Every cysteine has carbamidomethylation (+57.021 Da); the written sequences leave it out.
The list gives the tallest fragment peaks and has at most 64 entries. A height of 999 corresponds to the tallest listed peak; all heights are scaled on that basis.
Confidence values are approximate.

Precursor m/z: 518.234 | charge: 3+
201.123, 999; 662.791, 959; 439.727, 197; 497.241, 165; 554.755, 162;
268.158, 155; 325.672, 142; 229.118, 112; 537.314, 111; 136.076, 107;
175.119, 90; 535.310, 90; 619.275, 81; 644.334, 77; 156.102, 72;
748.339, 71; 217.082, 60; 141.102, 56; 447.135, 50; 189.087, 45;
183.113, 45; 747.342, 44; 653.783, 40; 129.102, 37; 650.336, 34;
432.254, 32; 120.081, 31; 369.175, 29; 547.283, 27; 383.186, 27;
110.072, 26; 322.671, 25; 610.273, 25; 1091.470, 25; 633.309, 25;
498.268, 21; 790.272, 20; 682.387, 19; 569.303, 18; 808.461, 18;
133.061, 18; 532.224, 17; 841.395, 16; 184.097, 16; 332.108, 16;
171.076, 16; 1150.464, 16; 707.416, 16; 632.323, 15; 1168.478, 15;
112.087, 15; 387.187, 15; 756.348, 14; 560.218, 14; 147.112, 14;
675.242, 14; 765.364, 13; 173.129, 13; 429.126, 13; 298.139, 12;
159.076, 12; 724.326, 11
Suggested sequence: DISEDDIDDGFRR (99%)
Chemical formula: C63H97N19O27
Monoisotopic mass: 1551.6801 Da
Backbone bonds with an ion: 9 of 12
Source protein: Calpain-2 catalytic subunit (CAPN2, P17655)
Organism: Homo sapiens
Observed mass: 1551.680 Da
Order not shown by the fragments: D1-I2, G10-R12
Assignments: 112.087 (Imm-R-17); 120.081 (Imm-F); 175.119 (y1); 189.087 (internal-SE-28); 201.123 (a2); 217.082 (internal-SE); 229.118 (b2); 268.158 (y4^2+); 298.139 (b3-18); 325.672 (y5^2+); 332.108 (internal-SED); 383.186 (y6^2+); 439.727 (y7^2+); 447.135 (internal-SEDD); 497.241 (y8^2+); 532.224 (a5); 535.310 (y4); 554.755 (y9^2+); 560.218 (b5); 610.273 (y10-18^2+); 619.275 (y10^2+); 632.323 (y5-18); 633.309 (y5-17); 650.336 (y5); 653.783 (y11-18^2+); 662.791 (y11^2+); 675.242 (b6); 748.339 (y6-17); 765.364 (y6); 1091.470 (y9-17)

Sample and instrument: The sample comes from Homo sapiens. Conditions of this sample: material: lung tissue; clinical group: lung adenocarcinoma tumor; method: nanoLC-MS/MS, Q Exactive Plus, data-dependent, label-free. MS/MS fragmentation: HCD.